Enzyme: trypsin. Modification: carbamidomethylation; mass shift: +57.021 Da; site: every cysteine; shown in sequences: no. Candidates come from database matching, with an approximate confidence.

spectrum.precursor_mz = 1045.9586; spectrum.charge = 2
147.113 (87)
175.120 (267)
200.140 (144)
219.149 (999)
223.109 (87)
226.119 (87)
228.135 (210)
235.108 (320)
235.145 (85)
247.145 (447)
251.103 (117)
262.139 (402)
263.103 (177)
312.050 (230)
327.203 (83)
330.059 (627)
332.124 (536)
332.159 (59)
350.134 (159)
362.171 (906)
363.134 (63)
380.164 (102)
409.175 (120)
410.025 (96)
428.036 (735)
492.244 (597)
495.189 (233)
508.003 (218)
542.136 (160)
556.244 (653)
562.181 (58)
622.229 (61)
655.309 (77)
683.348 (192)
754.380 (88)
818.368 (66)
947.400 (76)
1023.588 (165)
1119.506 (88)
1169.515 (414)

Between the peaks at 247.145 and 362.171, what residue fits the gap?
The gap comes to 115.026. The residue that fits is aspartate (D), residue mass 115.027.

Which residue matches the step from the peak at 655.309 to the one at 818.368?
The peaks are 163.059 apart, matching tyrosine (Y) with residue mass 163.063.

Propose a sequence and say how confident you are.
- FVDFSYVDGNEYVFM(ox)DK [very strong, 99%]

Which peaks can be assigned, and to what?
219.149 a2, 362.171 b3, 556.244 y4, 492.244 y4-64, 332.124 int. DFS-18, 247.145 b2, 1169.515 y10-64, 262.139 y2, 350.134 int. DFS, 409.175 y3, 754.380 y6-64, 147.113 y1, 655.309 y5, 818.368 y6

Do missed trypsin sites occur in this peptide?
Zero.

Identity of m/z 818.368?
You are looking at y6 at m/z 818.368, which corresponds to the last 6 residues (YVFMDK), charge 1+.